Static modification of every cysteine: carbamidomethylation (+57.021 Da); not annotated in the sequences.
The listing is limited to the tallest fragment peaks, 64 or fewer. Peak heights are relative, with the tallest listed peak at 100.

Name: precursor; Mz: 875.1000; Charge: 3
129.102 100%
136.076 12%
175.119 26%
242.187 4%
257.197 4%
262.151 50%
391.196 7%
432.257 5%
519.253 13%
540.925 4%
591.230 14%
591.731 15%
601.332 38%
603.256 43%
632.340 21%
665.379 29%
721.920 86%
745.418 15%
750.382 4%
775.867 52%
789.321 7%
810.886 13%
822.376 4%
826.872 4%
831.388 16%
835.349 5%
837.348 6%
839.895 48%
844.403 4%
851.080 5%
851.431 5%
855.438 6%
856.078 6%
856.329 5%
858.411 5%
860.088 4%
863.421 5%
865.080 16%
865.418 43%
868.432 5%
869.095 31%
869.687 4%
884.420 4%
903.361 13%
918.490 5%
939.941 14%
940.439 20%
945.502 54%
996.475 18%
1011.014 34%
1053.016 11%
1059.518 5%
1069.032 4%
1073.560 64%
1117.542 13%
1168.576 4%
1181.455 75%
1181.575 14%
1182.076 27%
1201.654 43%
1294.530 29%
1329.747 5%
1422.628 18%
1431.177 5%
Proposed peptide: MRAEDGENYDIKKQAEILQESR
Confidence: 0.99
Molecular formula: C109H179N33O40S; Monoisotopic mass: 2622.2708 Da; Mass error: +2.8 ppm; Matched intensity: 77%; Bond coverage: 15 of 21; From protein: Tubulin-specific chaperone A (TBCA, O75347); Species: Homo sapiens; Precursor neutral mass: 2622.278 Da
Annotated peaks: 136.076 is immonium Y; 175.119 is y1; 242.187 is IK internal; 257.197 is KK internal; 262.151 is y2; 391.196 is y3; 519.253 is y4; 591.230 is b10^2+; 591.731 is b10^2+ isotope; 601.332 is y10^2+; 603.256 is b5; 632.340 is y5; 665.379 is y11^2+; 721.920 is y12^2+; 745.418 is y6; 775.867 is b13^2+; 789.321 is b7; 831.388 is b14-NH3^2+; 839.895 is b14^2+; 869.095 is prec-H2O^3+; 903.361 is b8; 939.941 is b16^2+; 940.439 is b16^2+ isotope; 945.502 is y8; 996.475 is b17^2+; 1011.014 is y17^2+; 1053.016 is b18^2+; 1059.518 is y18-H2O^2+; 1073.560 is y9; 1168.576 is y20^2+; 1181.455 is b10; 1181.575 is b20^2+; 1182.076 is b20^2+ isotope; 1201.654 is y10; 1294.530 is b11; 1329.747 is y11; 1422.628 is b12

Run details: The sample was prepared from Homo sapiens. Sample conditions: strain: K562; material: cytoplasmic fraction; extract: total protein; method: nanoLC-MS/MS Q Exactive Plus, data-dependent. Digestion enzyme: trypsin. Note that fragmentation was by HCD.